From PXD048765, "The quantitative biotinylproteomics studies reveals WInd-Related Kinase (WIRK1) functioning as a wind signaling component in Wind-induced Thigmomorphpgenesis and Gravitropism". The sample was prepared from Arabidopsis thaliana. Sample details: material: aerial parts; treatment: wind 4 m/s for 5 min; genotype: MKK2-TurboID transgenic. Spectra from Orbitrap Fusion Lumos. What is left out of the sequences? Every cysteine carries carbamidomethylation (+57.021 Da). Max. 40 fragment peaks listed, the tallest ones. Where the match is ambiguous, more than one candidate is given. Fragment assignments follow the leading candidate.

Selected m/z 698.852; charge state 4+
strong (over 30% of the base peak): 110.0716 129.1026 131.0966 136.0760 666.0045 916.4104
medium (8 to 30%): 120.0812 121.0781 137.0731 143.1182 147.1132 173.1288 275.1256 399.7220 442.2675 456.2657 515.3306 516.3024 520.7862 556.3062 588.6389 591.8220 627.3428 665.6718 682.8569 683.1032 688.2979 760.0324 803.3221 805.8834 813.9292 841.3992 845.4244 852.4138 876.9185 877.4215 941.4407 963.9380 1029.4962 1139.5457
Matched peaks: y1 147.1132, y6 688.2979, y7 803.3221, y8 916.4104, y9 1029.4962, y14^2+ 805.8834, y15^2+ 841.3992, y16^2+ 876.9185, y17^2+ 941.4407, b4 516.3024, b7^2+ 399.7220, b8^2+ 456.2657, b9^2+ 520.7862, b10^2+ 556.3062, b11^2+ 591.8220, b12^2+ 627.3428, b15^2+ 813.9292, b16^3+ 588.6389, y1-H2O 129.1026, y8-CH4SO 852.4138, parent-CH4SO^4+ 682.8569, internal HH 275.1256, immonium H 110.0716, immonium Y 136.0760, parent-CH4SO^4+ isotope 683.1032, y16^2+ isotope 877.4215
Match: LKHHPGQIEAAAIMEHILDGSSYM(ox)K - high, 99%
Modifications: oxidation on M24; Chemical formula: C122H194N34O37S2; Calculated monoisotopic mass: 2791.3786 Da; Measured neutral mass: 2791.379 Da